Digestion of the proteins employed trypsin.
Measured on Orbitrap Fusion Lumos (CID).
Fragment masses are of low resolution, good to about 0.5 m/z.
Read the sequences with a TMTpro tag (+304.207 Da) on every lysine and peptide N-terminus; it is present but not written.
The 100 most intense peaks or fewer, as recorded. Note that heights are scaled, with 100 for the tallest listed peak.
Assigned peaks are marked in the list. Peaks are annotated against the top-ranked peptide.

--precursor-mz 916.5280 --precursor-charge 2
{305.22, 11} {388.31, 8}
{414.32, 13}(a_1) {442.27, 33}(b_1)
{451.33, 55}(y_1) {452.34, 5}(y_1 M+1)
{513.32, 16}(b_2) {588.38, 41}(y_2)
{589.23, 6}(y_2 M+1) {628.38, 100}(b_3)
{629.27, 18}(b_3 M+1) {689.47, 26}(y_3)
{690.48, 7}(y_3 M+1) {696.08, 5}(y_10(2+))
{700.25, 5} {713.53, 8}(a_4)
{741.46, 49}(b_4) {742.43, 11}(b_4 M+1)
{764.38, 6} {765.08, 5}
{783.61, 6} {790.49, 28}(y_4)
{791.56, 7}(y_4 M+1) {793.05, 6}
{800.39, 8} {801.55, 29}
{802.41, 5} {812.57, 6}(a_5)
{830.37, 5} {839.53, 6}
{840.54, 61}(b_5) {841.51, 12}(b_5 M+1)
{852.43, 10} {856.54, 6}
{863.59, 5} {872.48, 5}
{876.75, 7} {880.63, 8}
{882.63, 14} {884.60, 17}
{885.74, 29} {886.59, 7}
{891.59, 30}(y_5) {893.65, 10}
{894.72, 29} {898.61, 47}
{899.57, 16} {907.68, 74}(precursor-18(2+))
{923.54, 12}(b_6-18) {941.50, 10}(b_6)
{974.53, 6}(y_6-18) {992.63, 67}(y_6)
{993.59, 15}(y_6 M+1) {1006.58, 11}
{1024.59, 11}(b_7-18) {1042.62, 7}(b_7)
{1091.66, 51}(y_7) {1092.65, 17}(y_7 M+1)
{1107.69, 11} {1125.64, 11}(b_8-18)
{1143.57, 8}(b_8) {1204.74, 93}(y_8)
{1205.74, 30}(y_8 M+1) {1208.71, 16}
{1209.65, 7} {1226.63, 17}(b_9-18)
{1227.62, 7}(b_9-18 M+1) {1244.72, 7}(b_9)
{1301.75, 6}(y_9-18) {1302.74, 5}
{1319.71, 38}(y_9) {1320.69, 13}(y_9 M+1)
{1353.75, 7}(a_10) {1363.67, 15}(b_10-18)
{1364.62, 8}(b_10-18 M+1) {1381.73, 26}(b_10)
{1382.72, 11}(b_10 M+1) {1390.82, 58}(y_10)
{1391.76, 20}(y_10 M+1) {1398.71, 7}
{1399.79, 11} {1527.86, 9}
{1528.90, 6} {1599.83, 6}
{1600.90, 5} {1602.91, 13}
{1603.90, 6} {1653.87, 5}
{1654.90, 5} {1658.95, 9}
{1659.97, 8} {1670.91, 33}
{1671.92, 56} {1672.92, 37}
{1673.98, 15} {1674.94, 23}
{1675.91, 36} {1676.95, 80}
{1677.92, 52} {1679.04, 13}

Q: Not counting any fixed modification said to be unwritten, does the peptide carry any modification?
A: Nope.

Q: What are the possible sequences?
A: HADIVTTTTHK (99%)

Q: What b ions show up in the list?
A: b1, b2, b3, b4, b5, b6, b7, b8, b9 and b10.

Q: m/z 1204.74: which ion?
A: m/z 1204.74: y_8, the last 8 residues (IVTTTTHK), charge 1+.

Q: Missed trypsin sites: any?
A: None present.

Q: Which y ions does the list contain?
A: y1, y2, y3, y4, y5, y6, y7, y8, y9 and y10.